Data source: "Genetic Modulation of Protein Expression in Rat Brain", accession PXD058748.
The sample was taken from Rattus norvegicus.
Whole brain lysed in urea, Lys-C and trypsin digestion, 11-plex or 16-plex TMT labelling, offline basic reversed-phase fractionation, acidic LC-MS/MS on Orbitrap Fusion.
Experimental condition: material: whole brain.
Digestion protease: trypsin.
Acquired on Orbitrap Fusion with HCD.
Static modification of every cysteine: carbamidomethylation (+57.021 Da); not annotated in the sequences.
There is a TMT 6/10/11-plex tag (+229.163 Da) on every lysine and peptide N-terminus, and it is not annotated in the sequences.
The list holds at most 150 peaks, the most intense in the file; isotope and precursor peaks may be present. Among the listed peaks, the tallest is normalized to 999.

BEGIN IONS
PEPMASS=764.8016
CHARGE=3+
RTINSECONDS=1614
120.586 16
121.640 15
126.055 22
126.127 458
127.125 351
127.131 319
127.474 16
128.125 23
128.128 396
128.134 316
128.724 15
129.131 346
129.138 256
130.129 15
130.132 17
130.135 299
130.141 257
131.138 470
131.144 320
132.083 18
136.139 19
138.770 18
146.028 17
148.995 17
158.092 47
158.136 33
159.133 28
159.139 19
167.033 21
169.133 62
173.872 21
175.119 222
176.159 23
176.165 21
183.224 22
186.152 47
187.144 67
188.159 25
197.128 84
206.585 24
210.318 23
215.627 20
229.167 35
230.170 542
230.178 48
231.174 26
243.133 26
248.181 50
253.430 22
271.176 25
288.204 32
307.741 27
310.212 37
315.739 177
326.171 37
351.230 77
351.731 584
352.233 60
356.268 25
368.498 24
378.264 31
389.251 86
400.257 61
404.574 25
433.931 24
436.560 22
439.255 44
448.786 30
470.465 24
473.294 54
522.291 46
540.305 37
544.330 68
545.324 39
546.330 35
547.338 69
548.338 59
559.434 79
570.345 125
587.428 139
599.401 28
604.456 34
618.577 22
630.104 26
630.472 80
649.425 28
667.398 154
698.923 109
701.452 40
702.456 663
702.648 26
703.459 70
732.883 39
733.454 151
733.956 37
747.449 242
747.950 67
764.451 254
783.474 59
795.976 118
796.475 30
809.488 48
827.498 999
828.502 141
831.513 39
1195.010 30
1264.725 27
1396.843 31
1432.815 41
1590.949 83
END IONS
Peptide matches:
1. KDPPPKDPVIETIR | 0.99
Mods: only the fixed ones
Chemical formula: C96[13C]12H181N22[15N]3O28
Calculated monoisotopic mass: 2291.3822 Da
Mass error: +0.4 ppm
Explained intensity: 83%
Backbone bonds with an ion: 9 of 13
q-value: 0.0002
Observed mass: 2291.383 Da
Peak assignments: 827.498 = y7, 702.456 = b2, 351.731 = b2++, 230.170 = intact tag, 131.138 = reporter, 126.127 = reporter, 128.128 = reporter, 127.125 = reporter, 129.131 = reporter, 131.144 = reporter, 127.131 = reporter, 128.134 = reporter, 130.135 = reporter, 130.141 = reporter, 129.138 = reporter, 764.451 = internal PPPKD, 747.449 = y11++, 175.119 = y1, 667.398 = internal PPKD, 733.454 = b7++, 828.502 = y7 13C, 587.428 = b1, 570.345 = internal PKD, 795.976 = y12++, 698.923 = y10++, 389.251 = y3, 197.128 = internal PV, 1590.949 = y12, 559.434 = a1, 703.459 = b2 13C, 747.950 = y11++ 13C, 169.133 = internal PV-CO, 400.257 = b3++, 352.233 = b2++ 13C, 473.294 = internal KD, 809.488 = y7-H2O, 158.092 = y1-NH3, 439.255 = internal PVIE, 831.513 = b9++, 540.305 = internal PVIET, 310.212 = internal PVI, 733.956 = b7++ 13C, 288.204 = y2, 1396.843 = y10, 796.475 = y12++ 13C, 448.786 = b4++, 649.425 = internal PPPK, 231.174 = intact tag 13C, 243.133 = internal IE, 271.176 = y2-NH3, 128.125 = reporter, 130.132 = reporter, 130.129 = reporter